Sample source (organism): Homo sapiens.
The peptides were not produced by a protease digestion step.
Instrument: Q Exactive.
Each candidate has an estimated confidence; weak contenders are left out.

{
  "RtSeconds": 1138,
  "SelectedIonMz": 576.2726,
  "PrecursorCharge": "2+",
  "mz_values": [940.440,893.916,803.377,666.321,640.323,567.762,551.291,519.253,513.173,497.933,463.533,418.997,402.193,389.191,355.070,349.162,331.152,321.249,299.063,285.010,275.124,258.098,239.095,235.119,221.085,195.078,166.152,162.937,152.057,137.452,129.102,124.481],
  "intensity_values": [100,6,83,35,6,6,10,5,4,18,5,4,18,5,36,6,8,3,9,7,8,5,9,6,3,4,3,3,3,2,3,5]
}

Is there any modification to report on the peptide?
No, nothing to report.

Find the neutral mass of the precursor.
The m/z less the proton mass (1.00728), all multiplied by 2, is 1150.531 Da.

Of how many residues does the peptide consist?
It has 9 residues.

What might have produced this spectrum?
- NPHHDNVRY, probability 99%

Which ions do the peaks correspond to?
* 195.078 = b(2)-NH3
* 235.119 = int. PH
* 275.124 = int. HH
* 331.152 = b(3)-H2O
* 349.162 = b(3)
* 402.193 = y(6)++
* 519.253 = y(8)++
* 551.291 = y(4)
* 567.762 = precursor-NH3++
* 666.321 = y(5)
* 803.377 = y(6)
* 940.440 = y(7)